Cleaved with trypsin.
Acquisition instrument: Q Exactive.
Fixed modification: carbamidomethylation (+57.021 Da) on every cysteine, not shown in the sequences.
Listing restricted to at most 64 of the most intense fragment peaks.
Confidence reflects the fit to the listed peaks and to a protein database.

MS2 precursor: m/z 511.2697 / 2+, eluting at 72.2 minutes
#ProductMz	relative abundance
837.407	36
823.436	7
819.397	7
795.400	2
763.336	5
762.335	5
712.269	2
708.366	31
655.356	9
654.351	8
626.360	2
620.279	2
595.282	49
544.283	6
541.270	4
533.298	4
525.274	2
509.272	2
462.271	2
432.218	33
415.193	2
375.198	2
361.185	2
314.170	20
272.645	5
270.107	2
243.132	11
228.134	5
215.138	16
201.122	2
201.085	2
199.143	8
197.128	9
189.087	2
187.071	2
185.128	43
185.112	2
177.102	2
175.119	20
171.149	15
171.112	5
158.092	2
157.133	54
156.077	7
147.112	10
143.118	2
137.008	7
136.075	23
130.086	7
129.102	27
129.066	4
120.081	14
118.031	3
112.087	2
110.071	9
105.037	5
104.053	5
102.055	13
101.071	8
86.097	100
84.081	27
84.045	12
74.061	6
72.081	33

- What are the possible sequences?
  * ALEIYGAER (prob. 99%)

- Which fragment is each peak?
  175.119 is y1, 375.198 is y3, 432.218 is y4, 595.282 is y5, 708.366 is y6, 837.407 is y7, 185.128 is b2, 314.170 is b3, 158.092 is y1-17, 415.193 is y4-17, 819.397 is y7-18, 157.133 is a2, 101.071 is int. GA-28, 129.066 is int. GA, 201.085 is int. AE, 215.138 is int. LE-28, 243.132 is int. LE, 84.045 is E-18 immonium, 86.097 is L/I immonium, 102.055 is E immonium, 112.087 is R-17 immonium, 136.075 is Y immonium
Apparently also in the isolation window: RPESALLGGSEAGER, 3+, precursor 510.26. Ions: 361.185 is y3, 541.270 is b5, 654.351 is b6, 762.335 is y8